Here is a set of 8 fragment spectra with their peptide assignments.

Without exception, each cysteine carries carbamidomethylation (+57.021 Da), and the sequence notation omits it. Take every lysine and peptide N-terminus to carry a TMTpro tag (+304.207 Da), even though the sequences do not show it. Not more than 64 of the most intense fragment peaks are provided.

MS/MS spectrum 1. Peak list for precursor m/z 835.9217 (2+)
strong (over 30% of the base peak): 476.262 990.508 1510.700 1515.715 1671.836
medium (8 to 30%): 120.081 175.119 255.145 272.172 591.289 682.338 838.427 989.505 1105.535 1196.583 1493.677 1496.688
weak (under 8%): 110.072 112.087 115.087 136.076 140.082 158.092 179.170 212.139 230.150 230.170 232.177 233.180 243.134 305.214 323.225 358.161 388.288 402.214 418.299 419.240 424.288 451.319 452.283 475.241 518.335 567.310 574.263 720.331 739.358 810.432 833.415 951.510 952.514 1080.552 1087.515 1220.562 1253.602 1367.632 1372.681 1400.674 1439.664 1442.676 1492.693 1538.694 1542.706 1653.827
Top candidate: FDDGVLEDGFPR (confidence 99%)
Bond coverage: 11 of 11
Measured neutral mass: 1669.829 Da
Residues whose order the peaks leave open: none
Ion assignments: 476.262: y4, 255.145: y2-NH3, 989.505: y9, 838.427: b5, 682.338: b3, 591.289: y5, 272.172: y2, 120.081: imm F, 175.119: y1, 567.310: b2, 739.358: b4, 305.214: intact tag, 452.283: b1, 810.432: a5, 1080.552: b7, 424.288: a1, 112.087: imm R-NH3, 158.092: y1-NH3, 720.331: y6, 419.240: y3, 951.510: b6, 1087.515: y10-NH3, 574.263: y5-NH3, 402.214: y3-NH3, 833.415: y7, 358.161: internal-LED, 243.134: internal-LE

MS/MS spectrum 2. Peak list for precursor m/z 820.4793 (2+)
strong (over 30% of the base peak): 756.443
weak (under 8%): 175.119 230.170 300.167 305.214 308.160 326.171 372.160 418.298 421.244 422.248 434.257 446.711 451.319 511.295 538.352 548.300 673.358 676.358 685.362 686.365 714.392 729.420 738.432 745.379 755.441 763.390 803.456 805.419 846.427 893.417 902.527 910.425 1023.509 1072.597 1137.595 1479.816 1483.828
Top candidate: LQQEVAESK (confidence 90%)
Bond coverage: 5 of 8
Measured neutral mass: 1638.944 Da
Residues whose order the peaks leave open: Q2-E4, A6-E7
Ion assignments: 738.432: y4, 418.298: b1, 803.456: b4, 902.527: b5, 538.352: y2, 305.214: intact tag, 451.319: y1

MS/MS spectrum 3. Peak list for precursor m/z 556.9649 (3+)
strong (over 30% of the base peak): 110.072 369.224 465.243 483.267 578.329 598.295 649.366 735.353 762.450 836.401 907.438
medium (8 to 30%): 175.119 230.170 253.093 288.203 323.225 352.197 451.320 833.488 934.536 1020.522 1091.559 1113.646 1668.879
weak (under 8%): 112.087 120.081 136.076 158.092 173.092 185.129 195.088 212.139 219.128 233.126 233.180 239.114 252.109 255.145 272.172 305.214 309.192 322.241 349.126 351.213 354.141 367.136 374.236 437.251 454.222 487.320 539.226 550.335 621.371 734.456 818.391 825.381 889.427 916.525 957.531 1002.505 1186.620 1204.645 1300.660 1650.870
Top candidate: CLALATHDNPPR (confidence 99%)
Bond coverage: 11 of 11
Measured neutral mass: 1667.873 Da
Residues whose order the peaks leave open: none
Ion assignments: 649.366: b3, 483.267: y4, 110.072: imm H, 578.329: b2, 735.353: y6, 465.243: b1, 836.401: y7, 598.295: y5, 907.438: y8, 369.224: y3, 762.450: b4, 175.119: y1, 833.488: b5, 1020.522: y9, 352.197: y3-NH3, 1091.559: y10, 1668.879: p, 253.093: internal-HD, 934.536: b6, 305.214: intact tag, 1204.645: y11, 239.114: internal-TH, 889.427: y8-H2O, 621.371: a3, 550.335: a2, 916.525: b6-H2O, 1186.620: b8, 255.145: y2-NH3, 272.172: y2, 112.087: imm R-NH3, 354.141: internal-THD, 367.136: internal-HDN, 437.251: a1, 158.092: y1-NH3, 351.213: y3-H2O, 734.456: a4, 1300.660: b9, 185.129: internal-LA, 454.222: y8++, 1002.505: y9-H2O, 173.092: internal-AT, 818.391: y7-H2O

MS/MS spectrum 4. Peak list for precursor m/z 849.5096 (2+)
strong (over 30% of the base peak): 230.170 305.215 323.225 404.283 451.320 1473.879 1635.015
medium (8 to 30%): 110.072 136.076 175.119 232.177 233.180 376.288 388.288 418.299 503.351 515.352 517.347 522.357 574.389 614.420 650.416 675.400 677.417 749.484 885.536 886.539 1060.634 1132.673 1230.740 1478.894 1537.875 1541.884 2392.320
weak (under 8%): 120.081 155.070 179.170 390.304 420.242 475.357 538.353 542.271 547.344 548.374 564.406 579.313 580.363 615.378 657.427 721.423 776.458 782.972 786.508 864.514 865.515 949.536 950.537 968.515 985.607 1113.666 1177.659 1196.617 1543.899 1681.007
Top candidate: VVAM[Oxidation]LDVQAK (confidence 99%)
Bond coverage: 9 of 9
Measured neutral mass: 1697.005 Da
Residues whose order the peaks leave open: none
Ion assignments: 451.320: y1, 404.283: b1, 305.215: intact tag, 522.357: y2, 503.351: b2, 574.389: b3, 749.484: y4, 376.288: a1, 650.416: y3, 1230.740: y9-CH4SO, 1060.634: y7-CH4SO, 886.539: b6-CH4SO isotope, 885.536: b6-CH4SO, 721.423: b4, 1177.659: y8-H2O, 864.514: y5, 657.427: b4-CH4SO, 475.357: a2, 950.537: b6 isotope, 949.536: b6

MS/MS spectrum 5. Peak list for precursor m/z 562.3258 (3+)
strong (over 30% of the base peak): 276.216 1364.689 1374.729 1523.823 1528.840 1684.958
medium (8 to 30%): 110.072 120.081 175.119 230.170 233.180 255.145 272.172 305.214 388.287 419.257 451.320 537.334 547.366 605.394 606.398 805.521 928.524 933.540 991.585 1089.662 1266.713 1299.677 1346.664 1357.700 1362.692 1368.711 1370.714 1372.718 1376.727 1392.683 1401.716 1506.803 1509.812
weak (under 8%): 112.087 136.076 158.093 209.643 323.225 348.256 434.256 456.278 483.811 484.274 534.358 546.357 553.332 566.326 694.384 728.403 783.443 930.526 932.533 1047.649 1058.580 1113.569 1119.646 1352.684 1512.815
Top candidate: NFQGETKPR (confidence 90%)
Bond coverage: 6 of 8
Measured neutral mass: 1683.956 Da
Residues whose order the peaks leave open: G4-E5, T6-K7
Ion assignments: 1684.958: p, 305.214: intact tag, 419.257: b1, 1266.713: y8, 175.119: y1, 991.585: y6, 272.172: y2, 805.521: y4, 255.145: y2-NH3, 120.081: imm F, 1119.646: y7, 158.093: y1-NH3, 566.326: b2, 694.384: b3, 112.087: imm R-NH3

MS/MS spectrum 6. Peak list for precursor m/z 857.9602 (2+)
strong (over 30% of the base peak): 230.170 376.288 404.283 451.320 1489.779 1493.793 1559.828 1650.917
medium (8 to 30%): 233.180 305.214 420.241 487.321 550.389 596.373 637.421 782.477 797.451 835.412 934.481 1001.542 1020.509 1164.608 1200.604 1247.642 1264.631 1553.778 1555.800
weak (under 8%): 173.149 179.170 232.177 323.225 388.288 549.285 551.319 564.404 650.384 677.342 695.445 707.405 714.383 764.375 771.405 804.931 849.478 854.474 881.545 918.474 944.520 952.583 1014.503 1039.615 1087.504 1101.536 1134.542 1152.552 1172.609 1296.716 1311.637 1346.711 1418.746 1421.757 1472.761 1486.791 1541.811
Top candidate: VM[Oxidation]YGFCSVK (confidence 99%)
Bond coverage: 8 of 8
Measured neutral mass: 1713.906 Da
Residues whose order the peaks leave open: none
Ion assignments: 451.320: y1, 404.283: b1, 376.288: a1, 305.214: intact tag, 1247.642: y8-CH4SO, 797.451: y4, 637.421: y3, 1001.542: y6, 487.321: b2-CH4SO, 1164.608: y7, 550.389: y2, 1200.604: b8-CH4SO, 551.319: b2, 944.520: y5, 650.384: b3-CH4SO, 854.474: b5-CH4SO, 1101.536: b7-CH4SO, 707.405: b4-CH4SO, 1014.503: b6-CH4SO, 918.474: b5, 1311.637: y8, 714.383: b3, 771.405: b4

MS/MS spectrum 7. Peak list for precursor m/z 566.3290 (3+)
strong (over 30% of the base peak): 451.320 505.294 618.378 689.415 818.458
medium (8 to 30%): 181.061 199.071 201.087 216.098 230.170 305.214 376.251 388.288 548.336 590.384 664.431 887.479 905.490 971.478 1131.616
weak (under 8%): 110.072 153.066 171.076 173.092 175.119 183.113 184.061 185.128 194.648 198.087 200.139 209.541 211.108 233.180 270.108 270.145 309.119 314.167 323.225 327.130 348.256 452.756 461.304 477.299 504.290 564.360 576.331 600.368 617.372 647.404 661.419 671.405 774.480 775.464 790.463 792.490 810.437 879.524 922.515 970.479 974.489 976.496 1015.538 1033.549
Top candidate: AEIAESQVNK (confidence 99%)
Bond coverage: 8 of 9
Measured neutral mass: 1695.965 Da
Residues whose order the peaks leave open: V8-N9
Ion assignments: 618.378: b3, 689.415: b4, 505.294: b2, 818.458: b5, 451.320: y1, 664.431: y3, 216.098: internal-SQ, 201.087: internal-AE, 305.214: intact tag, 376.251: b1, 905.490: b6, 887.479: b6-H2O, 548.336: y2-NH3, 590.384: a3, 1033.549: b7, 198.087: internal-SQ-H2O, 477.299: a2, 790.463: a5, 775.464: y4-NH3, 1015.538: b7-H2O, 348.256: a1, 661.419: a4, 173.092: internal-AE-CO, 600.368: b3-H2O, 647.404: y3-NH3, 671.405: b4-H2O, 774.480: y4-H2O, 879.524: y5, 792.490: y4, 185.128: internal-IA

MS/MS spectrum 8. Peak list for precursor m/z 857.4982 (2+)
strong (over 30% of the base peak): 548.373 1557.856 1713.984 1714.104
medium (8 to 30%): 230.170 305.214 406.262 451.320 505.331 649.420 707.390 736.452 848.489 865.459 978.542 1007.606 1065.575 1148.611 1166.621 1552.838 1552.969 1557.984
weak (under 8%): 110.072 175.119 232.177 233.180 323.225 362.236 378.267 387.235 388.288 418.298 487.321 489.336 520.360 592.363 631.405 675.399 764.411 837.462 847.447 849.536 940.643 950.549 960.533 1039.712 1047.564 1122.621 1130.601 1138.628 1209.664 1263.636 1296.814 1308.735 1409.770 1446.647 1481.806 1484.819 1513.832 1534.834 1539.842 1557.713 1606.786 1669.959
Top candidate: TVSDGTISTPK (confidence 99%)
Bond coverage: 10 of 10
Measured neutral mass: 1712.982 Da
Residues whose order the peaks leave open: none
Ion assignments: 1713.984: p, 548.373: y2, 707.390: b4, 736.452: y4, 865.459: b6, 978.542: b7, 1007.606: y7, 406.262: b1, 1148.611: b9-H2O, 451.320: y1, 848.489: p-H2O++, 1166.621: b9, 305.214: intact tag, 505.331: b2, 1065.575: b8, 649.420: y3, 1209.664: y9, 1047.564: b8-H2O, 592.363: b3, 849.536: y5, 960.533: b7-H2O, 1308.735: y10, 847.447: b6-H2O, 764.411: b5, 487.321: b2-H2O, 631.405: y3-H2O, 950.549: a7, 1138.628: a9, 378.267: a1, 837.462: a6

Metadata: The biological source of the sample is Python bivittatus. The study asks how post-prandial cardiac hypertrophy in Burmese pythons regresses during fasting after a meal. Python ventricular tissue from several feeding timepoints (2 pythons per timepoint, 2 preparations per ventricle) was profiled by TMT-based proteomics alongside transcriptomics, and FoxO1 function was tested in cultured cardiomyocytes treated with post-fed python plasma. Proteins were digested with trypsin. Data acquired on Q Exactive HF-X. These are deconvoluted peaks, so an ion of higher charge, the precursor included, can appear at its 1+ m/z.